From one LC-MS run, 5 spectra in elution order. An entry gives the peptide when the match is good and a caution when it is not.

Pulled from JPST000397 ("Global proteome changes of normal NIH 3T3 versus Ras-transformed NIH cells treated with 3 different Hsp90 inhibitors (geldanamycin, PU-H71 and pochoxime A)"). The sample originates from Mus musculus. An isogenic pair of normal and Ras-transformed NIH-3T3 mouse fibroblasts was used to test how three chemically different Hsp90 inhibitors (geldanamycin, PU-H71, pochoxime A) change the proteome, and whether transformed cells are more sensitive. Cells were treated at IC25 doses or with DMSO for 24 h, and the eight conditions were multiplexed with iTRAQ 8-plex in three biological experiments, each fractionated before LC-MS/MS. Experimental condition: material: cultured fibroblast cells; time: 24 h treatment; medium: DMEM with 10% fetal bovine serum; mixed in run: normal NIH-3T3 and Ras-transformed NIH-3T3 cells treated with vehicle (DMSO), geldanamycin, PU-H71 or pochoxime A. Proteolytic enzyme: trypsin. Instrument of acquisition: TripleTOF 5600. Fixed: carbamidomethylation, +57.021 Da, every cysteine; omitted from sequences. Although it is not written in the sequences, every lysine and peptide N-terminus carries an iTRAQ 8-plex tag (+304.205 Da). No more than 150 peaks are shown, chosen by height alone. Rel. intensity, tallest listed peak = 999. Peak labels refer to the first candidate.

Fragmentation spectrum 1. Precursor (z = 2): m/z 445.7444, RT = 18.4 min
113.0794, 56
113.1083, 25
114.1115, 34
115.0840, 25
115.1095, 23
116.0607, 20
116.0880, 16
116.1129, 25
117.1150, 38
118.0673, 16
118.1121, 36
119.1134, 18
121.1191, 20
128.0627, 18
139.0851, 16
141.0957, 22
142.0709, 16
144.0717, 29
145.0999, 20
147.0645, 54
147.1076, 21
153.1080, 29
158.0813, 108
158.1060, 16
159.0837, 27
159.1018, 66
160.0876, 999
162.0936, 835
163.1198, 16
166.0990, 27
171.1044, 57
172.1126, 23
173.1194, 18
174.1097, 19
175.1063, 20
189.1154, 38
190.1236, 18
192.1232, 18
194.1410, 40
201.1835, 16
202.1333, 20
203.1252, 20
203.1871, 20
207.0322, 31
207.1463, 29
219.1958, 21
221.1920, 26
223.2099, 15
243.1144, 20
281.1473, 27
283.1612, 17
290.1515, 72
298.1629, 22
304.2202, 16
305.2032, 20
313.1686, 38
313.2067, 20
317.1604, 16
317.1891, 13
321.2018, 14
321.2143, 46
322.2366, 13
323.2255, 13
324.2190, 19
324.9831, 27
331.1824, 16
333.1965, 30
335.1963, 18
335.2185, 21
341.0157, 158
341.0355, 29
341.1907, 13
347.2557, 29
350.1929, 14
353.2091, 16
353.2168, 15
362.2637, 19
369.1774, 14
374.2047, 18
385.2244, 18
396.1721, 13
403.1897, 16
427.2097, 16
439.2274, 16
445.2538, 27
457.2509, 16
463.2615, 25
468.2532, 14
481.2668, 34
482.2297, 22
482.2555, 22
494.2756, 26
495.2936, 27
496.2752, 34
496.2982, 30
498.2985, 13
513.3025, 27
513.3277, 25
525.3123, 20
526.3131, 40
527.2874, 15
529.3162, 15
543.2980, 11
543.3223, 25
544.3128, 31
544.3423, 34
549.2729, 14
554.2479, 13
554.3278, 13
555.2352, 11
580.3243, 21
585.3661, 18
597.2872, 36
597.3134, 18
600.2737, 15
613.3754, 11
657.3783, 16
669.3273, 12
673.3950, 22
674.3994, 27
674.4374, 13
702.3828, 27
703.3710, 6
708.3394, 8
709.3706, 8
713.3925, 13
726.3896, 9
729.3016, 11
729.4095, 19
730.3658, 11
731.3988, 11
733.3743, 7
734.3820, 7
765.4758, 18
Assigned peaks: no ion series assigned
Best candidate: unidentified
Observed mass: 889.474 Da

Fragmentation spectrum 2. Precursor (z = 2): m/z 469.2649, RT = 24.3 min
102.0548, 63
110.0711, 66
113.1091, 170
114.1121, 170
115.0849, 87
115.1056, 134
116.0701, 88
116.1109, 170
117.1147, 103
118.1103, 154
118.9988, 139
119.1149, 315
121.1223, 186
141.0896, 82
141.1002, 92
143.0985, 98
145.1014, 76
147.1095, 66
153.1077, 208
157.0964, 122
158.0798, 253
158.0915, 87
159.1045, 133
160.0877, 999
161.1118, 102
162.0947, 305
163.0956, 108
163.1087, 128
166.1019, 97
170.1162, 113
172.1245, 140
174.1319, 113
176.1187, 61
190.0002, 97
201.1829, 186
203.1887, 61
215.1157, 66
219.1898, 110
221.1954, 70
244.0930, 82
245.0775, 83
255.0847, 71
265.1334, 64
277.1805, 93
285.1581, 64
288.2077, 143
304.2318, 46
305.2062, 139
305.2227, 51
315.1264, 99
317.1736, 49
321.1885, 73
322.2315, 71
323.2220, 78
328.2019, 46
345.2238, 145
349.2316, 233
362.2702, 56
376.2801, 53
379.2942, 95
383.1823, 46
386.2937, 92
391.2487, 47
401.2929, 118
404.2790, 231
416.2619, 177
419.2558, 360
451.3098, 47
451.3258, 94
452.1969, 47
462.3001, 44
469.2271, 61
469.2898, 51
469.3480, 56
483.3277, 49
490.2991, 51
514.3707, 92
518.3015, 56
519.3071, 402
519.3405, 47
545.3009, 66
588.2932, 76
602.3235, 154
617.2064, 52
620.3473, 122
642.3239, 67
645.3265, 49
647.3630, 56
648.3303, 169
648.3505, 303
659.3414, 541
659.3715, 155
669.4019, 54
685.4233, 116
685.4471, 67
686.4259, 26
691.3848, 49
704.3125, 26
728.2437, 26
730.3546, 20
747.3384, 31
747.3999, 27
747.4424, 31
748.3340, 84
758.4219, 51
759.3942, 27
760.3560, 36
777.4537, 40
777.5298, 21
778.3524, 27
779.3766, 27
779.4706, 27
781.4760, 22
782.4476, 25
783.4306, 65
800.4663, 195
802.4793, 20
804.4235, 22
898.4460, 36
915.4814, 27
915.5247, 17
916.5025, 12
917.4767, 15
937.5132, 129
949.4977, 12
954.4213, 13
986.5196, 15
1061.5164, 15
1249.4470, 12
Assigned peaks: no ion series assigned
Best candidate: none found
Observed mass: 936.515 Da
A peptide near this m/z would explain some peaks: VDEVGGEALGR, 3+, precursor 469.26. Ions: y3 345.2238, y4 416.2619, b2 519.3071, y5 545.3009, y6 602.3235, b3 648.3505

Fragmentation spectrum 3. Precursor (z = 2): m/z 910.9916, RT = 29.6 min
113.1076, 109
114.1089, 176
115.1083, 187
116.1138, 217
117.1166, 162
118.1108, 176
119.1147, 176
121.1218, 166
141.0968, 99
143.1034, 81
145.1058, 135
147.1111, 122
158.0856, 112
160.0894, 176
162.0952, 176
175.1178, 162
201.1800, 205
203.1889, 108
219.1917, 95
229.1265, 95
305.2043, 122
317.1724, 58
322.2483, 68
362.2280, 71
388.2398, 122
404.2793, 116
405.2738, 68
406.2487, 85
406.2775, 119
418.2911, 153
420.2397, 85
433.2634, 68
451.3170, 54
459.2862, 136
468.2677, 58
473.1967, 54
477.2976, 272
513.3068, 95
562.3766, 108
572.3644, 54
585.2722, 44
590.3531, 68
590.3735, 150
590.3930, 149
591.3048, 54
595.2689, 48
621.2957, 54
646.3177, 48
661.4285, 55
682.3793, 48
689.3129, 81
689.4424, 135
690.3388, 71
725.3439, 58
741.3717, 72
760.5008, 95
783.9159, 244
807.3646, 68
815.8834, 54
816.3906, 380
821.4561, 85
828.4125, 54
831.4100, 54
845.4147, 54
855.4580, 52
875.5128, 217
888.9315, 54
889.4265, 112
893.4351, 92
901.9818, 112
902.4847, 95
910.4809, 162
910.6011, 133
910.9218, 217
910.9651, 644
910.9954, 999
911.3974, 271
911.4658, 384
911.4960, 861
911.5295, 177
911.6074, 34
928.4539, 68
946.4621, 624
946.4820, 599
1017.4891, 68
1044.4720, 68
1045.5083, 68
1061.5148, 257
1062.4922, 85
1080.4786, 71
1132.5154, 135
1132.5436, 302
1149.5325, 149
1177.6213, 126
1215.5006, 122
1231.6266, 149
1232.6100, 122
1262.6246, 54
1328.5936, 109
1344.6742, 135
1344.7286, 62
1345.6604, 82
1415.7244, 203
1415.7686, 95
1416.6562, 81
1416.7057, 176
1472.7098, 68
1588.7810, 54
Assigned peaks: no ion series assigned
Best candidate: unidentified
Observed mass: 1819.969 Da

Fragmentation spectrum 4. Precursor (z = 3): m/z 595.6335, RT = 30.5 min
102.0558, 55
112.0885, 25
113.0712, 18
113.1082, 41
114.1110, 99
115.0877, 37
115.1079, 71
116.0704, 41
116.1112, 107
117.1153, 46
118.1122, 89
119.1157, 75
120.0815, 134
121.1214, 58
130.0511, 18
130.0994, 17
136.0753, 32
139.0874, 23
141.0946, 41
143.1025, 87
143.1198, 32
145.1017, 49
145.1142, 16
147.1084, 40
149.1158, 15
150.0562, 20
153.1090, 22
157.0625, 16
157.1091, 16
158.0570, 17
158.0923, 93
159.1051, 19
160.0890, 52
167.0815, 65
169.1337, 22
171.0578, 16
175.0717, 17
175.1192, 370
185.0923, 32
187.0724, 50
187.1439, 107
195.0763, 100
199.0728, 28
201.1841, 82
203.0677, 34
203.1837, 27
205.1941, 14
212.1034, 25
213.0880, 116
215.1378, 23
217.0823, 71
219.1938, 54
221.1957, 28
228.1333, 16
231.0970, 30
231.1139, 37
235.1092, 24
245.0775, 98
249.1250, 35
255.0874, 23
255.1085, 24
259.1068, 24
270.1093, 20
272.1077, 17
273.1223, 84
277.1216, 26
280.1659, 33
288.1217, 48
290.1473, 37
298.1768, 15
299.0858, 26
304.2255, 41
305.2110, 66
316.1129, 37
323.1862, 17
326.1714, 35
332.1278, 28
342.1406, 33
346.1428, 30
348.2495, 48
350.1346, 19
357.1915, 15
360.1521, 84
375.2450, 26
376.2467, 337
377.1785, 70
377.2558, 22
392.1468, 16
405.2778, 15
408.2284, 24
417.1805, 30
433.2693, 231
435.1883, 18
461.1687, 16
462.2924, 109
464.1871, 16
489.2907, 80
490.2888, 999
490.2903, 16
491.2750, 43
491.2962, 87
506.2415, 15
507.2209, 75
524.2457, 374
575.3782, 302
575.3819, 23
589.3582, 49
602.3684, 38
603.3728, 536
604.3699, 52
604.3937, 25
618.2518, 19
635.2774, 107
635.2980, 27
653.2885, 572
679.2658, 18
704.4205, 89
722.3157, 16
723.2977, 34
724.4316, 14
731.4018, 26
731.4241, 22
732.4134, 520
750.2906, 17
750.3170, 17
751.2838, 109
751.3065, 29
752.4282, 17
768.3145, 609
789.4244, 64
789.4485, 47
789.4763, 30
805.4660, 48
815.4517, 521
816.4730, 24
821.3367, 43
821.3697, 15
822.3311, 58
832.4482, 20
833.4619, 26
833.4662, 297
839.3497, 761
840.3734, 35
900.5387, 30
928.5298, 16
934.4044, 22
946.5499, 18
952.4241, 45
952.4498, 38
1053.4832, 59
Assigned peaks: no ion series assigned
Best candidate: no confident match
Observed mass: 1783.879 Da

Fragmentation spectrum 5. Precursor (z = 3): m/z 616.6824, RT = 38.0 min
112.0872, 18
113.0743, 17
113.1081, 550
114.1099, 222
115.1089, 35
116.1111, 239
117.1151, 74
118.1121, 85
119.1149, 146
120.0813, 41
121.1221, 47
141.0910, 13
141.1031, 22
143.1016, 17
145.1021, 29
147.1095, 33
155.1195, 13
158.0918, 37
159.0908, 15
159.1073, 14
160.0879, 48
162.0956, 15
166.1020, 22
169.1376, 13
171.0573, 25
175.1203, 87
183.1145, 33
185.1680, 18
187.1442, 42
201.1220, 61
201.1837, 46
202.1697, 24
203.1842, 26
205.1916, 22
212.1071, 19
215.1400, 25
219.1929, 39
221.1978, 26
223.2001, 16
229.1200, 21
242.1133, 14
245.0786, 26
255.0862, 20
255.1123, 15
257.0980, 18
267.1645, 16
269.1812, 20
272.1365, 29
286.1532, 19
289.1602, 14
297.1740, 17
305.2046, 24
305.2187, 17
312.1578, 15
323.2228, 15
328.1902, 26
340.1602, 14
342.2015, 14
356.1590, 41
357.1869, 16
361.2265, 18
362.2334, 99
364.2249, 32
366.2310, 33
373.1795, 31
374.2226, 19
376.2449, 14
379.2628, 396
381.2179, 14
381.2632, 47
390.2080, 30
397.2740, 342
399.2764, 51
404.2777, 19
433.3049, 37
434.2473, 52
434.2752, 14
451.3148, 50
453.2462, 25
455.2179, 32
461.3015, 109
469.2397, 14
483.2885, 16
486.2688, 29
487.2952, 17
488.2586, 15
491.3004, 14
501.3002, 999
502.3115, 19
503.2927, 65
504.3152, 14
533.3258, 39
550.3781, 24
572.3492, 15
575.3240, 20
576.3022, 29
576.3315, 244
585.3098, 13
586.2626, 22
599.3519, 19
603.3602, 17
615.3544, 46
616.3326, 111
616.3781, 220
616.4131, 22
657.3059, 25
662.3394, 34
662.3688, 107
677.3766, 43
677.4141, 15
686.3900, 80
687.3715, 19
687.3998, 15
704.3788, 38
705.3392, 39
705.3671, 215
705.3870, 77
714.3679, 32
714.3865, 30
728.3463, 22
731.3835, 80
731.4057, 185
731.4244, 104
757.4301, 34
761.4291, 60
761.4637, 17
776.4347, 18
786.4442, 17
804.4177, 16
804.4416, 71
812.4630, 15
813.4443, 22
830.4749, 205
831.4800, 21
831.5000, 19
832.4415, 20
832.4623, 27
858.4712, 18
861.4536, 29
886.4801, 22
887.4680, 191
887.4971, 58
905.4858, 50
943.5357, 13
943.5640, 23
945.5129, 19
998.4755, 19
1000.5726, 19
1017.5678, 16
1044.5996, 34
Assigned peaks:
| m/z | ion |
|---|---|
| 175.1203 | y1 +R |
| 289.1602 | y2 +N |
| 390.2080 | y3 +T |
| 503.2927 | y4 +L |
| 362.2334 | b1 +G |
| 461.3015 | b2 +V |
| 576.3315 | b3 +D |
| 705.3671 | b4 +E |
| 804.4416 | b5 +V |
| 905.4858 | b6 +T |
| 158.0918 | y1-NH3 |
| 272.1365 | y2-NH3 |
| 373.1795 | y3-NH3 |
| 486.2688 | y4-NH3 |
| 599.3519 | y5-NH3 |
| 812.4630 | y7-NH3 |
| 887.4680 | b6-H2O |
| 1000.5726 | b7-H2O |
| 433.3049 | a2 |
| 677.3766 | a4 |
| 112.0872 | imm(R-NH3) |
| 113.1081 | reporter ion |
| 114.1099 | reporter ion |
| 115.1089 | reporter ion |
| 116.1111 | reporter ion |
| 117.1151 | reporter ion |
| 118.1121 | reporter ion |
| 119.1149 | reporter ion |
| 121.1221 | reporter ion |
Best candidate: GVDEVTIVNILTNR at M+1 (confidence 0.85)
Explained intensity: 34%
Observed mass: 1847.025 Da (M+1 peak)